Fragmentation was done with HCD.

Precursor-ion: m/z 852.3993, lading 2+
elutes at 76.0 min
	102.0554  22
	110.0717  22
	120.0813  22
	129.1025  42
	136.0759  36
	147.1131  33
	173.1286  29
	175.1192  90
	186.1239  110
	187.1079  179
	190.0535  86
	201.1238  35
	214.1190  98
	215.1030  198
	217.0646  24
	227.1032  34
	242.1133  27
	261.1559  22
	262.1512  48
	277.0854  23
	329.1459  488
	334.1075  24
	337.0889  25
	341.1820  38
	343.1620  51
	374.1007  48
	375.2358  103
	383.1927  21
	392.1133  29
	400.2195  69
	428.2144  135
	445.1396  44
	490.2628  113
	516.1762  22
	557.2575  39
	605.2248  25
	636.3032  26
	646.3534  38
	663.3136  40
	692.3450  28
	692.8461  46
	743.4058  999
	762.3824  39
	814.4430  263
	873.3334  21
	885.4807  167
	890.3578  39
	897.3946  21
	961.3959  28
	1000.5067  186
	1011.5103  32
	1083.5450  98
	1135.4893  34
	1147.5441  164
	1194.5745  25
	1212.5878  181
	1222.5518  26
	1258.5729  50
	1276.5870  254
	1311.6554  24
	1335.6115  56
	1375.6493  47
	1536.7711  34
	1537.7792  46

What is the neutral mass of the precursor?
It is 1702.784 Da, since (m/z − 1.00728) × 2 gives that value.

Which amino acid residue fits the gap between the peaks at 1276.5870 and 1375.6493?
Gap: 99.0623 | Match: valine (V) | Residue mass: 99.0684

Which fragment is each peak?
175.1192 -> y1 +R | 262.1512 -> y2 +S | 375.2358 -> y3 +L | 490.2628 -> y4 +D | 646.3534 -> y6 +GV | 743.4058 -> y7 +P | 814.4430 -> y8 +A | 885.4807 -> y9 +A | 1000.5067 -> y10 +D | 1147.5441 -> y11 +M[Oxidation] | 1276.5870 -> y12 +E | 1375.6493 -> y13 +V | 215.1030 -> b2 +DV | 329.1459 -> b3 +N | 428.2144 -> b4 +V | 557.2575 -> b5 +E | 890.3578 -> b8 +M[Oxidation]DA | 961.3959 -> b9 +A | 1083.5450 -> y11-CH4SO | 1212.5878 -> y12-CH4SO | 1258.5729 -> y12-H2O | 1311.6554 -> y13-CH4SO | 873.3334 -> b8-NH3 | 897.3946 -> b9-CH4SO | 187.1079 -> a2 | 400.2195 -> a4 | 173.1286 -> LS-CO internal | 186.1239 -> VN-CO internal | 201.1238 -> LS internal | 214.1190 -> VN internal | 277.0854 -> EM[Oxidation] internal | 334.1075 -> M[Oxidation]DA internal | 343.1620 -> NVE internal | 374.1007 -> EM[Oxidation]D-H2O internal | 392.1133 -> EM[Oxidation]D internal | 102.0554 -> imm(E)

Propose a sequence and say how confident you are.
DVNVEM[Oxidation]DAAPGVDLSR - confident, 99%

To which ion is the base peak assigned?
mz=743.4058; ion=y7; description=the last 7 residues (PGVDLSR), charge 1+

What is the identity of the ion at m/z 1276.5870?
That peak, m/z 1276.5870, is y12: the last 12 residues (EMDAAPGVDLSR), charge 1+.

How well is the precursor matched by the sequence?
Calculated m/z 852.3989 implies an error of +0.5 ppm.

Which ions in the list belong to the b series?
b2, b3, b4, b5, b8 and b9.